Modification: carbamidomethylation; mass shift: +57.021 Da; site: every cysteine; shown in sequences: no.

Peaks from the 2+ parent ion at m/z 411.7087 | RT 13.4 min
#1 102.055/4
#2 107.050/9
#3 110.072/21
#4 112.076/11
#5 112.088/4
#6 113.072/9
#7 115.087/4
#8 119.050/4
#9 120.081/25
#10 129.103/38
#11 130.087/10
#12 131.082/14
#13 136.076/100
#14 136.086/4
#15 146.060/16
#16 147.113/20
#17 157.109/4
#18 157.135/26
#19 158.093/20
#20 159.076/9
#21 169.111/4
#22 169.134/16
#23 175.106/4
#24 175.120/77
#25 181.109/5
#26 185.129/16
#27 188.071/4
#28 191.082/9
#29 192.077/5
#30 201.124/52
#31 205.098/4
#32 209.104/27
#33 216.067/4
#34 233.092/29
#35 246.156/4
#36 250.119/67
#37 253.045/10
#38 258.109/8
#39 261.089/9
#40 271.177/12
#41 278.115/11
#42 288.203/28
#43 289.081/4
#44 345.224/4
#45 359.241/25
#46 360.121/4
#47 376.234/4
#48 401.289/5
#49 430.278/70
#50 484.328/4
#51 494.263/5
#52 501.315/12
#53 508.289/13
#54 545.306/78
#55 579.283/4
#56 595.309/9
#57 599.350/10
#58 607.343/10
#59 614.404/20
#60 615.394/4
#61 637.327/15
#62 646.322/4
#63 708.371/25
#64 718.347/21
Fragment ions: 136.076: Imm-Y; 545.306: y5; 175.120: y1; 430.278: y4; 250.119: a2; 288.203: y2; 157.135: AL-CO internal; 359.241: y3; 708.371: y6; 158.093: y1-NH3; 185.129: AL internal; 271.177: y2-NH3; 278.115: b2; 261.089: b2-NH3; 258.109: DAA internal; 112.088: Imm-R-NH3; 157.109: y1-H2O
Assignment: NYDAALR
Confidence: firm
Modified residues: none; Chemical formula: C35H55N11O12; Calculated mass: 821.4032 Da; Share of listed intensity explained: 52%; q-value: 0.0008

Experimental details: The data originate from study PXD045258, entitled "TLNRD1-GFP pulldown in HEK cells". The origin of the sample is Homo sapiens. Recorded for this sample: strain: HEK293T; material: cell lysate; genotype: transient expression of GFP; treatment: GFP bait (control); medium: DMEM with 10% fetal bovine serum; extract: GFP-Trap pulldown. Digestion: trypsin. The fragmentation method was HCD, and the measurements were made on Orbitrap Fusion Lumos.